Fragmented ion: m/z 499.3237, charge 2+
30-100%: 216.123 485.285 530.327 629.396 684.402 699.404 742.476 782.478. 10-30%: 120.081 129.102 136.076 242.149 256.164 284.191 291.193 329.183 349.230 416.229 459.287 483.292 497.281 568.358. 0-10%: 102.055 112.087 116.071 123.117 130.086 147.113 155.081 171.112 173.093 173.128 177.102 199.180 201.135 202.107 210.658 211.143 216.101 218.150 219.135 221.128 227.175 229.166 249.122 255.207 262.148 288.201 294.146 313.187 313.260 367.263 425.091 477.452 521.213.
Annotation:
* 129.102 = y1-H2O
* 130.086 = y1-NH3
* 147.113 = y1
* 218.150 = y2
* 256.164 = b3
* 313.187 = internal AIQ
* 329.183 = y3-NH3
* 459.287 = y4
* 530.327 = y5
* 629.396 = y6
* 742.476 = y7
First choice: AALLVAIQAK
Estimated confidence: 99%
Mods: none
Precursor error: -0.3 ppm
Protein's organism: Chlamydomonas reinhardtii
Observed mass: 996.633 Da
Order not fixed by the main ion series: A1-L3, I7-Q8

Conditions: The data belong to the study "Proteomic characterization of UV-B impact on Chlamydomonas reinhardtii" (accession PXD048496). The sample is from Chlamydomonas reinhardtii. Proteins were subjected to digestion with trypsin. MS/MS acquired on Q Exactive HF.